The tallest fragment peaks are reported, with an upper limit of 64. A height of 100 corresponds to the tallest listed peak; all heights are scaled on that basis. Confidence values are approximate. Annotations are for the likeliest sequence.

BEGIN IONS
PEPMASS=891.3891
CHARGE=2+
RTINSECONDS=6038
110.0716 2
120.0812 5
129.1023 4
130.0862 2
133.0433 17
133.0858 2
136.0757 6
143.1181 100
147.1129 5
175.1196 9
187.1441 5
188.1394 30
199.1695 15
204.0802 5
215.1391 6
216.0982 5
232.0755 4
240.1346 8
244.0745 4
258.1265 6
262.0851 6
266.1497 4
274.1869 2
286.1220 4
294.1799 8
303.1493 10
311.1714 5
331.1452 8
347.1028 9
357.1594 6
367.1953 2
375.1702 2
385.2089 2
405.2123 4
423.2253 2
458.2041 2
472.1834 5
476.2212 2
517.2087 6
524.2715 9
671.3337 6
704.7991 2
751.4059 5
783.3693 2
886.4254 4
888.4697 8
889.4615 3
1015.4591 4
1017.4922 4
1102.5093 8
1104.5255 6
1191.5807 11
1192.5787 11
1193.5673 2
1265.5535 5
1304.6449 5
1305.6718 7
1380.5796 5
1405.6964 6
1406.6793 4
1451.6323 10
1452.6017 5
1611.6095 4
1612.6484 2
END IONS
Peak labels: {"120.0812": "imm F", "129.1023": "y1-H2O", "130.0862": "y1-NH3", "133.0433": "imm C(cam)", "136.0757": "imm Y", "143.1181": "a1", "147.1129": "y1", "204.0802": "int. C[+57.0215]A-CO", "216.0982": "int. NT", "232.0755": "int. C[+57.0215]A", "294.1799": "y2", "303.1493": "a2", "331.1452": "b2", "347.1028": "int. C[+57.0215]AD", "405.2123": "y3-H2O", "423.2253": "y3", "517.2087": "b4", "524.2715": "y4", "671.3337": "y5", "886.4254": "y7", "1015.4591": "y8", "1102.5093": "y9", "1265.5535": "y10", "1380.5796": "y11", "1451.6323": "y12"}
Putative IDs: {"[+57.0215]-LC[+57.0215]ADYSENTFTEFK": "90%"}
Mods: carbamidomethylation on the N-terminus and carbamidomethylation on C2; Mass error: +1.3 ppm; Bonds covered: 11 of 13; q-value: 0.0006; Source protein: Vitamin D-binding protein (GC, A0A8P0TJY2); Taxon: Canis lupus

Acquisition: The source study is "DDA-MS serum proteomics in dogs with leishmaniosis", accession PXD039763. Species sampled: Canis lupus familiaris. The sample: material: serum; extract: SCX elution 100 mM NH4HCO3. Proteolysis: trypsin. Which instrument? Q Exactive.